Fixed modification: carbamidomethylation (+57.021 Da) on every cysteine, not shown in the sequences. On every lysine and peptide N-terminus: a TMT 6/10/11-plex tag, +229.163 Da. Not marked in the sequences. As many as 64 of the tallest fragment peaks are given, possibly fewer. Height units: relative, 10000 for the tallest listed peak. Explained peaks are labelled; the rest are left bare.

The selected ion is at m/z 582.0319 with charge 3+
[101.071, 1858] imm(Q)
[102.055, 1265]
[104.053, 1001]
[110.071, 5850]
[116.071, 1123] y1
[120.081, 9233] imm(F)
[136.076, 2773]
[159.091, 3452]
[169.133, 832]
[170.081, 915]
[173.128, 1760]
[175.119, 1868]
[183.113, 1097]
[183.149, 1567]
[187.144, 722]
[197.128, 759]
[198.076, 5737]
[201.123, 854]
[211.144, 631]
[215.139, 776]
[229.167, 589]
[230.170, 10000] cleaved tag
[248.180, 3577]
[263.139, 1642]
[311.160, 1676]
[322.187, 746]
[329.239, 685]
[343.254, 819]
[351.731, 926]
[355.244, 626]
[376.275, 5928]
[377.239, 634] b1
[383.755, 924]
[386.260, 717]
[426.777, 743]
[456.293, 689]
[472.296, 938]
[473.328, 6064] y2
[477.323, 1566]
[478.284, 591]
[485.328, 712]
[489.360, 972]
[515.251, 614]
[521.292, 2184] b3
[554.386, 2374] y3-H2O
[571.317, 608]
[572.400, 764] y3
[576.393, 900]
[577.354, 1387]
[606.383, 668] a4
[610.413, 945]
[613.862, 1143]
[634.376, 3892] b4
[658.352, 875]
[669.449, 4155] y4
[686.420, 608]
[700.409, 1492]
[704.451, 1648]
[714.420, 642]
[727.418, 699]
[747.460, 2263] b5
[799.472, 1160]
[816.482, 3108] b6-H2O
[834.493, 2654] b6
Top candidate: FGSLLSIQPVKP 0.99
Modifications: only the fixed ones; Precursor mass error: +2.2 ppm; Share of listed intensity explained: 42%; Protein's organism: Oreochromis niloticus; Neutral mass: 1743.074 Da

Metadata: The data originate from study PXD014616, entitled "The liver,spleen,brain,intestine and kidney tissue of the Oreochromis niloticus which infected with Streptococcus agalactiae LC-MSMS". The analysed material came from Oreochromis niloticus niloticus. Tissue lysis in urea/SDS, reduction, alkylation, trypsin digestion, TMT labelling, pooling, high-pH reversed-phase fractionation, then nanoLC C18 with Q Exactive MS/MS (m/z 350-1300). Experimental condition: fraction: 10. Cleavage enzyme: trypsin. Acquired on Q Exactive with HCD.